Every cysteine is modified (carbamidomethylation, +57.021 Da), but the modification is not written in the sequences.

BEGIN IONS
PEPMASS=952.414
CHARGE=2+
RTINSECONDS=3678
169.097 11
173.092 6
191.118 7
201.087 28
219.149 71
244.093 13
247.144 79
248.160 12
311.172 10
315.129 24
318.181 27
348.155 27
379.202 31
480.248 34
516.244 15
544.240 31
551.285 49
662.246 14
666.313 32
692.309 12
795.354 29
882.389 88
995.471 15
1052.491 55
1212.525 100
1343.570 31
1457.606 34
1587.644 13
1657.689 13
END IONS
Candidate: VFAENMCGLSEDATMTK [99%]
PTMs: only the fixed ones; Share of listed intensity explained: 92%; Bonds covered: 14 of 16; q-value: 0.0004; Source protein: Myosin-binding protein C, slow-type (Mybpc1, A0A571BEN1); Species: Mus musculus; Observed mass: 1902.813 Da; Order not fixed by the main ion series: V1-F2, T16-K17
Peak labels:
m/z 173.092: internal-AT
m/z 201.087: internal-AE
m/z 219.149: a2
m/z 244.093: internal-EN
m/z 247.144: b2
m/z 248.160: y2
m/z 315.129: internal-AEN
m/z 318.181: b3
m/z 348.155: internal-FAE
m/z 379.202: y3
m/z 480.248: y4
m/z 544.240: b5-17
m/z 551.285: y5
m/z 666.313: y6
m/z 692.309: b6
m/z 795.354: y7
m/z 882.389: y8
m/z 995.471: y9
m/z 1052.491: y10
m/z 1212.525: y11
m/z 1343.570: y12
m/z 1457.606: y13
m/z 1657.689: y15

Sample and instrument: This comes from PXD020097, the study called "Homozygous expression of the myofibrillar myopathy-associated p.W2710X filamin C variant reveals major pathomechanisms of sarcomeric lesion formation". Taxonomy: Mus musculus. Recorded for this sample: material: soleus muscle fiber sarcoplasm, laser-microdissected; extract: tryptic digest. The peptides come from proteins digested with trypsin. Measurements were performed with Q Exactive as the instrument.